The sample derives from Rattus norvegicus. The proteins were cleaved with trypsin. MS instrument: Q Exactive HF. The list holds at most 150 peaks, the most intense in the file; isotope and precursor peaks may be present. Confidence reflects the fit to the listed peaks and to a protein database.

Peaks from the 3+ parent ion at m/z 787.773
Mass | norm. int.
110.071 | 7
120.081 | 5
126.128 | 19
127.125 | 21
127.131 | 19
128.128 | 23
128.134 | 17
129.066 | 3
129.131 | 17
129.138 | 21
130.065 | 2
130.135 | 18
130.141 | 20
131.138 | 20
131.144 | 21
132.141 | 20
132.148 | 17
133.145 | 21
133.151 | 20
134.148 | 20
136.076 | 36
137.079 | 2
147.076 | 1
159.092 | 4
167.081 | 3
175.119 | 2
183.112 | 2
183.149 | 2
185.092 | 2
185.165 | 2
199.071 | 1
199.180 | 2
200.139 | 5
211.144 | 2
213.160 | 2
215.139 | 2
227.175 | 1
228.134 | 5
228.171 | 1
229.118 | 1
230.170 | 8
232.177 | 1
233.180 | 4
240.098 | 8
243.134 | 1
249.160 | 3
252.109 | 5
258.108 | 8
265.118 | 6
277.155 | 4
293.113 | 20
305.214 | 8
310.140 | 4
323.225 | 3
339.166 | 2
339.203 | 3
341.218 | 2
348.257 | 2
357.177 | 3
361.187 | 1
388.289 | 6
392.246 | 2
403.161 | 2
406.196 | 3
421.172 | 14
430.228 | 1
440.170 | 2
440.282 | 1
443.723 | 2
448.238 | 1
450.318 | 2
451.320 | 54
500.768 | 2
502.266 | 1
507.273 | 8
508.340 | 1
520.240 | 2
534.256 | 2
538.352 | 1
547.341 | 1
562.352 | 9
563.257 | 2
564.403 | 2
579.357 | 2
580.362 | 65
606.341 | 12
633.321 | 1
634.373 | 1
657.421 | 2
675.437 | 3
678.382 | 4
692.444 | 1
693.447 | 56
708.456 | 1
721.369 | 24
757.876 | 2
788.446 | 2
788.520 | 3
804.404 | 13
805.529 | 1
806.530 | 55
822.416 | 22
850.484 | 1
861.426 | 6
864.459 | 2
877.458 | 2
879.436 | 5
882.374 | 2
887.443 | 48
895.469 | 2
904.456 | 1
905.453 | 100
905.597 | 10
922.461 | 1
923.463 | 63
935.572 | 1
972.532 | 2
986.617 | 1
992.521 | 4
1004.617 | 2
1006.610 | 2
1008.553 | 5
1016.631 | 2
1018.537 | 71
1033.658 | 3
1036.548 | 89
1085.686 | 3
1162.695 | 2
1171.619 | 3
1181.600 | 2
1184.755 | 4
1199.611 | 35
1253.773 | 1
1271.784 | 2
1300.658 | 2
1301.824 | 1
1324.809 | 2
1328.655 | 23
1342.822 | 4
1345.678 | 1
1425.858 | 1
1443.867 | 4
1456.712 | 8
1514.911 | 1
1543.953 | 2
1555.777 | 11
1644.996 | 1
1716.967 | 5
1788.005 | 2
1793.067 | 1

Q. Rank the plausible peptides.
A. [+304.2071]-SDVDTTLYEQVLLEK[+304.2071]
Certainty: confident

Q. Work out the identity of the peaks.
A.
mz,ion
126.13,reporter
127.13,reporter
127.13,reporter
128.13,reporter
128.13,reporter
129.13,reporter
129.14,reporter
130.14,reporter
130.14,reporter
131.14,reporter
131.14,reporter
132.14,reporter
132.15,reporter
133.15,reporter
133.15,reporter
134.15,reporter
136.08,imm. Y
137.08,imm. Y+i
185.17,VL-CO internal
199.18,LL-CO internal
200.14,QV-CO internal
213.16,VL internal
215.14,TL internal
227.18,LL internal
228.13,QV internal
240.10,EQ-H2O internal
243.13,LE internal
249.16,LY-CO internal
258.11,EQ internal
265.12,YE-CO internal
277.16,LY internal
293.11,YE internal
305.21,intact tag
339.17,EQV-H2O internal
341.22,QVL internal
357.18,EQV internal
392.25,b1
403.16,YEQ-H2O internal
406.20,LYE internal
421.17,YEQ internal
451.32,y1
507.27,b2
520.24,YEQV internal
534.26,LYEQ internal
562.35,y2-H2O
580.36,y2
606.34,b3
675.44,y3-H2O
693.45,y3
721.37,b4
788.52,y4-H2O
804.40,b5-H2O
806.53,y4
822.42,b5
895.47,a6
905.45,b6-H2O
905.60,y5
923.46,b6
1008.55,a7
1016.63,y6-NH3
1018.54,b7-H2O
1033.66,y6
1036.55,b7
1162.70,y7
1171.62,a8
1181.60,b8-H2O
1199.61,b8
1300.66,a9
1328.66,b9
1456.71,b10
1555.78,b11

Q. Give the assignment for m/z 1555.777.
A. The peak at m/z 1555.777 is the ion b11, which here means the first 11 residues (SDVDTTLYEQV), charge 1+.